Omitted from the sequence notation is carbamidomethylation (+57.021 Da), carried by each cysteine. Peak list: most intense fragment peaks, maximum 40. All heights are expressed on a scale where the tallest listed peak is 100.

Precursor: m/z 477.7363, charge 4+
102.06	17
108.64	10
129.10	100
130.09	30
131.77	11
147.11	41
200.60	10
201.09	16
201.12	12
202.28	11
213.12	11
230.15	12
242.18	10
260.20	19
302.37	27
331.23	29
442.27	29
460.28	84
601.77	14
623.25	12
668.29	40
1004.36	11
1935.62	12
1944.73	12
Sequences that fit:
- TKDNNSEKTSDDIEALK (fairly confident)
Modified residues: none
Elemental formula: C77H130N22O34
Mass error: +2.2 ppm
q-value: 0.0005
Source protein: Lon protease homolog, mitochondrial (PIM1, P36775)
Protein positions: 876-892
Taxon: Saccharomyces cerevisiae
Measured neutral mass: 1906.916 Da
Residues the ladder does not order: T1-K2, D3-D12
Fragment matches: 102.06 = imm. E, 129.10 = y1-H2O, 130.09 = y1-NH3, 147.11 = y1, 201.09 = EA internal, 213.12 = b2-NH3, 230.15 = b2, 242.18 = y2-H2O, 260.20 = y2, 331.23 = y3, 442.27 = y4-H2O, 460.28 = y4, 601.77 = b11-H2O²⁺, 668.29 = b12²⁺

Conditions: Species: Saccharomyces cerevisiae. Complexome profiling of yeast mitochondria: digitonin-solubilised mitochondrial protein assemblies were separated by blue native gel electrophoresis, the gel lane was cryo-sliced into 0.3 mm slices and each slice was analysed by quantitative LC-MS to build abundance-mass profiles for the mitochondrial proteome. The profiles were used to find assemblies and quality-control factors at the protein import gate. Mitochondria (1 mg) isolated by differential centrifugation, solubilised in 1% digitonin, separated by blue native gradient PAGE, cryo-sliced (300 µm); slices digested and analysed by LC-MS/MS on an Orbitrap Exploris 480. Sample conditions: material: isolated mitochondria; extract: digitonin-solubilised protein complexes, blue native gel slice; fraction: gel slice 113. Protease for the digest: trypsin. The instrument was Orbitrap Exploris 480.